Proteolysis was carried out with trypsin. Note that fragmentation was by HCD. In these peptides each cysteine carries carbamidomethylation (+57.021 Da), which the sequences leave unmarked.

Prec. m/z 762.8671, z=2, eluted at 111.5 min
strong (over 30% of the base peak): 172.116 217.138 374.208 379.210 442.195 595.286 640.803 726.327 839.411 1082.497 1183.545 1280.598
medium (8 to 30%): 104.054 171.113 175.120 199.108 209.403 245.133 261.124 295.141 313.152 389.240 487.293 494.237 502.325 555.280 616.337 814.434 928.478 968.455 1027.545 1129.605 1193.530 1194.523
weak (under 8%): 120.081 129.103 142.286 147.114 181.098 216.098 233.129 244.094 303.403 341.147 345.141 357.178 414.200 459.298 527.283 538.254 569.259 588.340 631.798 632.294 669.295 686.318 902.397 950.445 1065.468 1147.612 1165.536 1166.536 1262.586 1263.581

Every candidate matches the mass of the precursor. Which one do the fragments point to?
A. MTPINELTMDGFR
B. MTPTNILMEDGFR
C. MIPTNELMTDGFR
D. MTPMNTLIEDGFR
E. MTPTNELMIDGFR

MIPTNELMTDGFR, option C.

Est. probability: 0.99
Annotated peaks:
immonium M 104.054
immonium F 120.081
int PT-CO 171.113
y1 175.120
int PT-H2O 181.098
int PT 199.108
int TN 216.098
a2 217.138
int NE 244.094
b2 245.133
int PTN-H2O 295.141
int PTN 313.152
int TNE 345.141
int NEL 357.178
y3 379.210
int PTNE 442.195
y4 494.237
int PTNEL 555.280
y5 595.286
y11-H2O 2+ 631.798
y11-NH3 2+ 632.294
y11 2+ 640.803
b6-NH3 669.295
b6 686.318
y6 726.327
y7 839.411
y8-H2O 950.445
y8 968.455
y9-NH3 1065.468
y9 1082.497
y10-H2O 1165.536
y10-H2O iso1 1166.536
y10 1183.545
y11-H2O 1262.586
y11-NH3 1263.581
y11 1280.598